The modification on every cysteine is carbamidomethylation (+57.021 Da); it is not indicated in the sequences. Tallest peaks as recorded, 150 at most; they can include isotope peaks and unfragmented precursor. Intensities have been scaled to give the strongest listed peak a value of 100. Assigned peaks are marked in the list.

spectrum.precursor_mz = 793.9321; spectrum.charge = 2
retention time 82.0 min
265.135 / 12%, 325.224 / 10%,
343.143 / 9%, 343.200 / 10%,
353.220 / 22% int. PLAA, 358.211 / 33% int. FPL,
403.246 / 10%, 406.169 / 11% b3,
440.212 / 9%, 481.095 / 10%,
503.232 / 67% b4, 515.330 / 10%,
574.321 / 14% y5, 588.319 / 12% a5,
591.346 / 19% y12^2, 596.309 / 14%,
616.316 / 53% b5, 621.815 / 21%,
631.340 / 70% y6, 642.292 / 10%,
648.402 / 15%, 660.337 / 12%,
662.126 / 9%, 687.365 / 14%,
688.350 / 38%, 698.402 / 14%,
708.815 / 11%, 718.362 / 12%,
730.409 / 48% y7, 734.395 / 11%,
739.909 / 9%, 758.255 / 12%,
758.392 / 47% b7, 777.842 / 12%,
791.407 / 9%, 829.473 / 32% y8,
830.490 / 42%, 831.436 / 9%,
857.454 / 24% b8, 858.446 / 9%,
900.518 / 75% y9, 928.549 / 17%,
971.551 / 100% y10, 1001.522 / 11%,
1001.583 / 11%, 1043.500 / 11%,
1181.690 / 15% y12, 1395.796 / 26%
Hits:
1. [-17.0265]-QFFPLAAVVGQEGIK: 99%
Mods: cyclisation to pyroglutamate on the N-terminus | Elemental formula: C76H115N17O20 | Calculated mass: 1585.8504 Da | Precursor error: -0.5 ppm | Explained intensity: 59% | Cleavages seen: 8 of 14 | Observed mass: 1585.850 Da

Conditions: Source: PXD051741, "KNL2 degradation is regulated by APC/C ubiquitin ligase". Species: Arabidopsis thaliana. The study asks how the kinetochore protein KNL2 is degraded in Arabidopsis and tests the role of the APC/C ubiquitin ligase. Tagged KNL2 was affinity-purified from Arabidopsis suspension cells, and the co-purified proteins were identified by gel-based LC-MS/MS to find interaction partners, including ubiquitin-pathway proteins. The sample: extract: IgG bead affinity purification, in-gel tryptic digest. Digested with trypsin. The mass spectrometer used for acquisition was maXis.